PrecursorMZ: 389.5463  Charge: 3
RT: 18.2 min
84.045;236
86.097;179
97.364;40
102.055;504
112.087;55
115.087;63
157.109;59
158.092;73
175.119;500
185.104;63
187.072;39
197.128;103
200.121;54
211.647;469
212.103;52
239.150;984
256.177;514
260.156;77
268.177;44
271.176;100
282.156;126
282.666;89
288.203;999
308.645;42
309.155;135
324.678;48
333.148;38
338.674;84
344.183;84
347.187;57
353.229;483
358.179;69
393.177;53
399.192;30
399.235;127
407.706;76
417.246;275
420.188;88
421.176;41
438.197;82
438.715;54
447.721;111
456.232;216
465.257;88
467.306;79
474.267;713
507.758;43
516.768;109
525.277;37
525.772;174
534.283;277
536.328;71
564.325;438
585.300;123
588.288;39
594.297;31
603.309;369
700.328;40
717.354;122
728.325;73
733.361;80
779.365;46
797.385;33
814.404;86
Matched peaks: 175.12 [y1+ +R] | 288.20 [y2+ +L] | 417.25 [y3+ +E] | 474.27 [y4+ +G] | 603.31 [y5+ +E] | 717.35 [y6+ +N] | 814.40 [y7+ +P] | 407.71 [y7++] | 456.23 [y8++ +P] | 534.28 [y9++ +R] | 256.18 [b2+ +VR] | 353.23 [b3+ +P] | 564.33 [b5+ +PN] | 282.67 [b5++] | 347.19 [b6++ +E] | 157.11 [y1-H2O+] | 158.09 [y1-NH3+] | 271.18 [y2-NH3+] | 399.24 [y3-H2O+] | 200.12 [y3-H2O++] | 585.30 [y5-H2O+] | 700.33 [y6-NH3+] | 797.39 [y7-NH3+] | 399.19 [y7-NH3++] | 447.72 [y8-NH3++] | 525.28 [y9-H2O++] | 525.77 [y9-NH3++] | 239.15 [b2-NH3+] | 338.67 [b6-NH3++] | 733.36 [b7-NH3+] | 536.33 [a5+] | 187.07 [int. EG] | 212.10 [int. PN] | 309.16 [int. PPN] | 438.20 [int. PPNE] | 465.26 [int. RPPN] | 84.05 [imm(E-H2O)] | 86.10 [imm(L/I)] | 102.06 [imm(E)] | 112.09 [imm(R-NH3)]
Peptide matches: {"VRPPNEGELR": "99%"}
Modified residues: none | Monoisotopic mass: 1165.6204 Da | Share of listed intensity explained: 82% | Species: Paracoccus denitrificans | Precursor neutral mass: 1165.617 Da | Order taken from the database: none

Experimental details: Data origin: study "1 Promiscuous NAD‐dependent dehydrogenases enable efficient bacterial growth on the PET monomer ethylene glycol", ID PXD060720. The origin of the sample is Paracoccus denitrificans SD1. Recorded for this sample: material: cells. Enzyme used for proteolysis: trypsin. Peptides were fragmented with HCD and the spectra were recorded on Orbitrap Exploris 480.